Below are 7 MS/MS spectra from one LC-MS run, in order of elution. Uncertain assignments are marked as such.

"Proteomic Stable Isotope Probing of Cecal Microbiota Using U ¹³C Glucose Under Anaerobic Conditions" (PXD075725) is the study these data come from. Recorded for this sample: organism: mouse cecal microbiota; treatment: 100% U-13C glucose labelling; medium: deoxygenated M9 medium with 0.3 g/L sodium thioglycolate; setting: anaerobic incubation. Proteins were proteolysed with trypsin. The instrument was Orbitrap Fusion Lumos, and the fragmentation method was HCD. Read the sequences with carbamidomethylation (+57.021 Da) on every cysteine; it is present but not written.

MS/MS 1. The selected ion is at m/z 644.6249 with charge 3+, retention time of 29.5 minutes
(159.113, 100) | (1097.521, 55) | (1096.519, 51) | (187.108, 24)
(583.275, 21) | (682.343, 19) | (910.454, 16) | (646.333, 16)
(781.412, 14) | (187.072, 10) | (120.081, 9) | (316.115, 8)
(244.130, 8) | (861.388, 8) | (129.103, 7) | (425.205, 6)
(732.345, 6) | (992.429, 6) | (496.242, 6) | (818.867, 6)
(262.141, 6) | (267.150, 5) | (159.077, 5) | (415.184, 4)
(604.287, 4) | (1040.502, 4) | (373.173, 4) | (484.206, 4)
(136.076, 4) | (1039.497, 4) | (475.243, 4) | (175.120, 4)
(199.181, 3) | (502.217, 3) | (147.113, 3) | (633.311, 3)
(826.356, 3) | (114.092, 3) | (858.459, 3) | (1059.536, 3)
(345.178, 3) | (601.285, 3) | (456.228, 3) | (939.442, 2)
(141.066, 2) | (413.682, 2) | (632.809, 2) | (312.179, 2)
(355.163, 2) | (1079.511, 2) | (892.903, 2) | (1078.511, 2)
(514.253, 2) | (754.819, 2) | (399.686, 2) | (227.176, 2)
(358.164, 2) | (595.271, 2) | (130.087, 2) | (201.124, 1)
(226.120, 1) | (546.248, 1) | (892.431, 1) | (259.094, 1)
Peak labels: 120.081: imm. F, 136.076: imm. Y, 175.120: y1, 267.150: a2, 312.179: y2, 358.164: y5-NH3++, 413.682: b6++, 475.243: y3, 546.248: y12+++, 595.271: y13+++, 604.287: y4, 732.345: y5, 754.819: y11++, 818.867: y12++, 826.356: b6, 861.388: y6, 939.442: b7, 992.429: y7
Top hit: FFKENCLMEQEYHR selected as M+1
ID confidence: highly likely
Mods: only the fixed ones
Molecular formula: C85H123N23O25S2
Matched intensity: 14%
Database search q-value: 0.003

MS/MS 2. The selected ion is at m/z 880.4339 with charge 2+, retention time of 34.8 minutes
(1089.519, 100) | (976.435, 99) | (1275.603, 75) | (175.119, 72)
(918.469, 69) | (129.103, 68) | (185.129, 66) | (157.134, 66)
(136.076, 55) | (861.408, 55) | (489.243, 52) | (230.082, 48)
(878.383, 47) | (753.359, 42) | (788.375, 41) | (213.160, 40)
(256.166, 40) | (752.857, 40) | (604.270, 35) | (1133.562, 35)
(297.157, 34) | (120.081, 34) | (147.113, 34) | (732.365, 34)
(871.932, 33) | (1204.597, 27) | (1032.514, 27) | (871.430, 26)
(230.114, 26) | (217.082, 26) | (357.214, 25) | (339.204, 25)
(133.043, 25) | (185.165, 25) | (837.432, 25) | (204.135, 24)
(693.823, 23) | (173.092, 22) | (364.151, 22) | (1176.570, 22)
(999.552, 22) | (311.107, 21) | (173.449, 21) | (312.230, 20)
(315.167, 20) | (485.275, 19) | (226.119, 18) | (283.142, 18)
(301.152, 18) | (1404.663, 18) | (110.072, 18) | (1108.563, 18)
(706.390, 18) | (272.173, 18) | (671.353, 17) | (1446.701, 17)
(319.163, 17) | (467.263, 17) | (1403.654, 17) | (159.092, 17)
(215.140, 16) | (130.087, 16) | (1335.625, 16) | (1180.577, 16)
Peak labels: 110.072: imm. H, 120.081: imm. F, 175.119: y1, 217.082: b2, 272.173: y2, 364.151: b3, 837.432: y8, 1180.577: y11
Top hit: SEFLTDEVNGGVHTPR selected as M+2
ID confidence: less likely
Alternatives: GATATM[+15.9949]AESTPTRHRR selected as M+1, less likely

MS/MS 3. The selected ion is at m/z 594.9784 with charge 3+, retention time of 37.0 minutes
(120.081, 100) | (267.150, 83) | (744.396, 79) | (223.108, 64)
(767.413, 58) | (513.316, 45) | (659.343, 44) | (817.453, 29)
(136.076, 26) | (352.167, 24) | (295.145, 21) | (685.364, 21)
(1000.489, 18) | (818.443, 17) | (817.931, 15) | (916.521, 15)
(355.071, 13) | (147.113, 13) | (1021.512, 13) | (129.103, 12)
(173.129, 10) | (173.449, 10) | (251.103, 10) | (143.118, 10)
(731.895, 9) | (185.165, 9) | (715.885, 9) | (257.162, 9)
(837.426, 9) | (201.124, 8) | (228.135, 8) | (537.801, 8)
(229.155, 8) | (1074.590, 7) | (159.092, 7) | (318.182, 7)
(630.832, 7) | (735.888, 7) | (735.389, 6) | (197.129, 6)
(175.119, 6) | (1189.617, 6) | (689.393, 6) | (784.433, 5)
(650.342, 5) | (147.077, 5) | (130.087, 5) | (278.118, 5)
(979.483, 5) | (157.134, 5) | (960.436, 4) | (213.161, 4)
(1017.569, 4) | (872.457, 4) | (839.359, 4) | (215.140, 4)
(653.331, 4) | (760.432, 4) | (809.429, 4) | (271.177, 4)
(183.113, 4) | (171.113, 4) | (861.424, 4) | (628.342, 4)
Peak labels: 120.081: imm. F, 129.103: y1-H2O, 130.087: y1-NH3, 143.118: int(GL-CO), 147.113: y1, 171.113: int(GL), 173.129: int(TV-CO), 183.113: int(TV-H2O), 201.124: int(TV), 228.135: int(GLG), 229.155: y2-NH3, 267.150: a2, 295.145: b2, 318.182: int(FGL), 352.167: b3, 537.801: y11++, 630.832: y13++, 650.342: y14-H2O++, 659.343: y14++, 689.393: y6, 715.885: y15++, 735.389: y16-H2O++, 735.888: y16-NH3++, 744.396: y16++, 760.432: y7, 817.453: y8, 817.931: y17++, 916.521: y9, 1017.569: y10, 1074.590: y11, 1189.617: y12
Top hit: FFGLGADGTVGANKNSVK selected as M+1
ID confidence: almost certain
Mods: none
Molecular formula: C79H124N22O25
Matched intensity: 58%
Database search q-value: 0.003

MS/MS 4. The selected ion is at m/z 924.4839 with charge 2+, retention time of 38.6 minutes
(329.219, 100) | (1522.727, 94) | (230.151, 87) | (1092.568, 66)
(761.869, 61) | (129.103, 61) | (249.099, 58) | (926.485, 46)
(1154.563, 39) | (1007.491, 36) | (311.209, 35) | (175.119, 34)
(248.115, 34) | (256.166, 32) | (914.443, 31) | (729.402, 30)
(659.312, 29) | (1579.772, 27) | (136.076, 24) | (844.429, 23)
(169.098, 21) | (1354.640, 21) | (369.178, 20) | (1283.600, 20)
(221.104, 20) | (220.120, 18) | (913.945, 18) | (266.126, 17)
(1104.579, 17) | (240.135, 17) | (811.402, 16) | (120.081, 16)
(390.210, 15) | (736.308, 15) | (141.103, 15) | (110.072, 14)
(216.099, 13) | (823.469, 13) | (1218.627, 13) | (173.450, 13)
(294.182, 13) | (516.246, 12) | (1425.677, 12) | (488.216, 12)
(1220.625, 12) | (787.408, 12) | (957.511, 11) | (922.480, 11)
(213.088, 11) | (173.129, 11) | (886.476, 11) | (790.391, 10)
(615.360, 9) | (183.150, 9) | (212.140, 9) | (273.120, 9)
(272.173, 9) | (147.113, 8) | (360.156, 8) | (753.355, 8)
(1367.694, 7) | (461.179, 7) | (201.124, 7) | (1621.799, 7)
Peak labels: 120.081: imm. F, 175.119: y1, 216.099: b2, 273.120: b3, 369.178: b4-NH3, 390.210: y4, 488.216: y5-NH3, 659.312: y7, 787.408: y8, 886.476: y9, 957.511: y10, 1104.579: y11
Top hit: NTGIGSTIFAVKPGDGSAR
ID confidence: highly likely
Mods: none
Molecular formula: C79H130N24O27
Matched intensity: 13%
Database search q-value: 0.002

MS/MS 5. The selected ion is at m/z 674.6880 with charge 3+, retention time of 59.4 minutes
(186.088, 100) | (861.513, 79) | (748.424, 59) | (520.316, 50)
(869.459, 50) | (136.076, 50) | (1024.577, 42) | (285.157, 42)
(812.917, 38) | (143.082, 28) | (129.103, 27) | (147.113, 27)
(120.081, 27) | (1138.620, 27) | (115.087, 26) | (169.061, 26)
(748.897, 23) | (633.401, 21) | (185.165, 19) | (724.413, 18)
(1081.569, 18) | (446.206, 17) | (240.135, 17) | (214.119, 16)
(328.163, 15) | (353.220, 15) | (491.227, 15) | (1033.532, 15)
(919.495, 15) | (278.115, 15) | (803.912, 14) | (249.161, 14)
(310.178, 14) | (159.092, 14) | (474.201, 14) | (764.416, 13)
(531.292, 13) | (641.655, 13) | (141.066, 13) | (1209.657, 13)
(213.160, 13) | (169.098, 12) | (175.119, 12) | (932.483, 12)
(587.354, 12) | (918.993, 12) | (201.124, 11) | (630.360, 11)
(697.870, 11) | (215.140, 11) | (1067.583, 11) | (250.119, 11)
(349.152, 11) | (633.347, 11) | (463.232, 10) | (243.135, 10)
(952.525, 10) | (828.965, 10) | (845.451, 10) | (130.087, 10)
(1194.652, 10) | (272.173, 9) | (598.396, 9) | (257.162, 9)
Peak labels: 136.076: imm. Y, 175.119: y1, 250.119: a2, 257.162: y2-NH3, 278.115: b2, 531.292: y4, 630.360: y5, 845.451: y7, 932.483: y8, 1033.532: y9
Top hit: YNVTN[+0.9840]VVVVTSSQVEQVR
ID confidence: more likely than not

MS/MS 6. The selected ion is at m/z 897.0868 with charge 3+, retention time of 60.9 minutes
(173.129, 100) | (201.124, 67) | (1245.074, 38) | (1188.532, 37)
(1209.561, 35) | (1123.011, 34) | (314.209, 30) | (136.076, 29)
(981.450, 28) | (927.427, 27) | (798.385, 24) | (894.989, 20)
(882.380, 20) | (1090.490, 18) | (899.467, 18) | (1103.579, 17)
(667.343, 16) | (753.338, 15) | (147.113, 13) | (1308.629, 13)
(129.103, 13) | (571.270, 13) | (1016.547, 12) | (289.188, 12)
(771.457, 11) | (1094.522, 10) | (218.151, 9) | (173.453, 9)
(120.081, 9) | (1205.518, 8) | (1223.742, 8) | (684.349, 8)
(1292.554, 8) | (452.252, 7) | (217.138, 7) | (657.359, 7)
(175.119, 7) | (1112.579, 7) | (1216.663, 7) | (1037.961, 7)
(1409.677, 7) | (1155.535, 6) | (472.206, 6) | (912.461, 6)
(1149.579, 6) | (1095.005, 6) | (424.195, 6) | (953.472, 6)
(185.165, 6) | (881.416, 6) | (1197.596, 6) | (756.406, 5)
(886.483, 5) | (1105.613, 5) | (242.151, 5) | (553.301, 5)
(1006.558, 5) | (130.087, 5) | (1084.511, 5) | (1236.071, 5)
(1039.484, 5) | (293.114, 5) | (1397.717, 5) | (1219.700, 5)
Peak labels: nothing assigned
Top hit: unidentified

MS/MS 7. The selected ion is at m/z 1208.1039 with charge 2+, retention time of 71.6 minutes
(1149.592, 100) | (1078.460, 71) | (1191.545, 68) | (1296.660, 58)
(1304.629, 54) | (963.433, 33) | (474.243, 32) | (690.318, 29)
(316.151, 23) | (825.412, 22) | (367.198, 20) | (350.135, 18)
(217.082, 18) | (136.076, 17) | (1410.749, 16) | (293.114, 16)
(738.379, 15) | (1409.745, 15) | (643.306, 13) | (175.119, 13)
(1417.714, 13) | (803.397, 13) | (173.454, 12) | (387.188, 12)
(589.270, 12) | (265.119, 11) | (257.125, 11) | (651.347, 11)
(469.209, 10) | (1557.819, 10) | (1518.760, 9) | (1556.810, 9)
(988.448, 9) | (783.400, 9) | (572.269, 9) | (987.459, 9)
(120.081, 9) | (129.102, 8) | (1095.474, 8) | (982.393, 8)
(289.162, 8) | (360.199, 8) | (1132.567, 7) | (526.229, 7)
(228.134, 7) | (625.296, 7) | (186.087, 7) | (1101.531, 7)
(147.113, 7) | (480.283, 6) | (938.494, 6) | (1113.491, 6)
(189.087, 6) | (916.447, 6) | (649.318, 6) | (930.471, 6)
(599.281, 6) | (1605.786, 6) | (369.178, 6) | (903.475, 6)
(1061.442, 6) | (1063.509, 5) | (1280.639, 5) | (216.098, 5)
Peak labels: 120.081: imm. F, 129.102: y1-H2O, 136.076: imm. Y, 147.113: y1, 186.087: int(GQ), 189.087: a2, 216.098: int(NT), 217.082: b2, 228.134: int(NL), 257.125: int(AGQ), 316.151: b3, 367.198: y3, 369.178: b4-H2O, 387.188: b4, 480.283: y4, 572.269: b6, 625.296: b7-H2O, 643.306: b7, 651.347: y6, 738.379: y7, 825.412: y8, 938.494: y9, 987.459: b10-H2O, 988.448: b10-NH3, 1101.531: b11-NH3, 1132.567: y11-NH3, 1149.592: y11, 1296.660: y12, 1409.745: y13, 1410.749: y13 isotope, 1556.810: y14, 1557.819: y14 isotope
Top hit: SEVAGQANTFIFPNLSSGNIGYK selected as M+1
ID confidence: almost certain
Mods: none
Molecular formula: C108H164N28O35
Matched intensity: 48%
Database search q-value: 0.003